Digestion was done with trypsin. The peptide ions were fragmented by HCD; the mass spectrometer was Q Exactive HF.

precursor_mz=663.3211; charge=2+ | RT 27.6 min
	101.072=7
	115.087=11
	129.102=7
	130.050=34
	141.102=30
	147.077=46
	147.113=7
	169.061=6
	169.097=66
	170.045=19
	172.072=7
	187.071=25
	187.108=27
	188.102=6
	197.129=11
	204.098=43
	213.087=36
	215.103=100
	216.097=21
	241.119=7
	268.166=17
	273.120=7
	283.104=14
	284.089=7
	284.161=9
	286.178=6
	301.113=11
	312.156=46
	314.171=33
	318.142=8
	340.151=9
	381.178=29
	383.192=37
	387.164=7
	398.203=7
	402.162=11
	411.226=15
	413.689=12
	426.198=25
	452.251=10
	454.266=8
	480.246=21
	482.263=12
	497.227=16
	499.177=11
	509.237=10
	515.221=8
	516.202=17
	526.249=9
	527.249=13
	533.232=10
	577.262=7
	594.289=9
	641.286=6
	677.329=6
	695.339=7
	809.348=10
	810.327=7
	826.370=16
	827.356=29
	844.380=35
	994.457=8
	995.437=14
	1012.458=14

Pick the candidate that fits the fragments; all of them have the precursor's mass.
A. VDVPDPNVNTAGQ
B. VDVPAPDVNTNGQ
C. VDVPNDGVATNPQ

Best fit: B
b and y ions with a match: 7 for A, 9 for B and 5 for C.

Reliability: 99%
Matched peaks:
147.077  y1
204.098  y2
318.142  y3
533.232  y5
844.380  y8
215.103  b2
314.171  b3
411.226  b4
482.263  b5
130.050  y1-NH3
187.071  y2-NH3
301.113  y3-NH3
402.162  y4-NH3
515.221  y5-H2O
516.202  y5-NH3
826.370  y8-H2O
827.356  y8-NH3
994.457  y10-H2O
995.437  y10-NH3
187.108  a2
286.178  a3
454.266  a5
141.102  internal-PA-CO
169.097  internal-PA
172.072  internal-NG
188.102  internal-NT-CO
197.129  internal-VP
213.087  internal-PD
216.097  internal-NT
268.166  internal-VPA
273.120  internal-TNG
312.156  internal-DVP
381.178  internal-PAPD
383.192  internal-DVPA
387.164  internal-NTNG
426.198  internal-PDVN
480.246  internal-PAPDV
527.249  internal-PDVNT
594.289  internal-PAPDVN
641.286  internal-PDVNTN
101.072  imm Q